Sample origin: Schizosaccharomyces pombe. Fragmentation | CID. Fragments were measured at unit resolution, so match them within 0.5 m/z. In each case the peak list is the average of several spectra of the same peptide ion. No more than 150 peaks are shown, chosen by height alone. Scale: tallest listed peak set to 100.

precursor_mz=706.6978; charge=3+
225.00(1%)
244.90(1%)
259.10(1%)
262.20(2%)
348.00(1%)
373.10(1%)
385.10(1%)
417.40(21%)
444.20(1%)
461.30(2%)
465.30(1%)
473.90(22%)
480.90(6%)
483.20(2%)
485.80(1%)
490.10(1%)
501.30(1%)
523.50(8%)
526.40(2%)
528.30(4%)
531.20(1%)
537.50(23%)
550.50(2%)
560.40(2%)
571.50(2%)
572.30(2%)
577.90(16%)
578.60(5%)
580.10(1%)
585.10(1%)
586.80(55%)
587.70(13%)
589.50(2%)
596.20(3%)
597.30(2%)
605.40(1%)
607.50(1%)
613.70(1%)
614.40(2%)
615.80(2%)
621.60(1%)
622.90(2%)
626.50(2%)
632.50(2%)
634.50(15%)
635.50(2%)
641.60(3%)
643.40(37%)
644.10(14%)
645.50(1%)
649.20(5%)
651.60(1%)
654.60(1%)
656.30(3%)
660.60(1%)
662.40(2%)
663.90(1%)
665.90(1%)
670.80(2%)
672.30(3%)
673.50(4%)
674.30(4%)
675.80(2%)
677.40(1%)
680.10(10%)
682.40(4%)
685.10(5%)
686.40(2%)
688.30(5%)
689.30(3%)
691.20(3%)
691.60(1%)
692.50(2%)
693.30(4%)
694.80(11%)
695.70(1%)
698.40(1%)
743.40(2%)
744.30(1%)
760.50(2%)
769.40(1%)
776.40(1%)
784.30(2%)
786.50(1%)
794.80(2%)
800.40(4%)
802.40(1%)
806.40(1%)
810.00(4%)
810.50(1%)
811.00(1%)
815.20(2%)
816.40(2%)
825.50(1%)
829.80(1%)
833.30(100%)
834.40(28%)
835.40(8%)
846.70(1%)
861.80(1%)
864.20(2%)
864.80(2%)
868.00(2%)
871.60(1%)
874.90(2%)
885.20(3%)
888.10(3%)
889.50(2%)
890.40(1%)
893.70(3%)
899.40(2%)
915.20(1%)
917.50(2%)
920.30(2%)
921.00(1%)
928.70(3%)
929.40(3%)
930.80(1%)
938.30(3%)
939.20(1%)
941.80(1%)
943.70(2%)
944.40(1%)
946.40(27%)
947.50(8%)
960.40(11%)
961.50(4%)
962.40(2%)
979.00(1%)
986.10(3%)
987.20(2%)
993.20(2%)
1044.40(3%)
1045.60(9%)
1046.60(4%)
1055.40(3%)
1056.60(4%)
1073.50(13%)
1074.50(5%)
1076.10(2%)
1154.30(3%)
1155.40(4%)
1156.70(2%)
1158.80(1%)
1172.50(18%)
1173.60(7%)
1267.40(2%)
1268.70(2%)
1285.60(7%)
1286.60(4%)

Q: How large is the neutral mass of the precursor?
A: Taking the proton mass 1.00728 off the m/z and then multiplying by 3 gives 2117.072 Da.

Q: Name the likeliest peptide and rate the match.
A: QIEELFEAIVLPM[+15.9949]QQADK
Probability: 99%
Could also be: nothing close

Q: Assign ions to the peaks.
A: 262.20 is y2, 461.30 is y4, 833.30 is y7, 417.40 is y7^2, 946.40 is y8, 473.90 is y8^2, 1045.60 is y9, 680.10 is y12^2, 810.00 is y14^2, 889.50 is b7, 960.40 is b8, 1073.50 is b9, 537.50 is b9^2, 1172.50 is b10, 586.80 is b10^2, 1285.60 is b11, 643.40 is b11^2, 596.20 is b5-NH3, 577.90 is b10-H2O^2, 634.50 is b11-H2O^2, 834.40 is y7 13C, 890.40 is b7 13C, 947.50 is y8 13C, 961.50 is b8 13C, 1046.60 is y9 13C, 1074.50 is b9 13C, 1173.60 is b10 13C, 1286.60 is b11 13C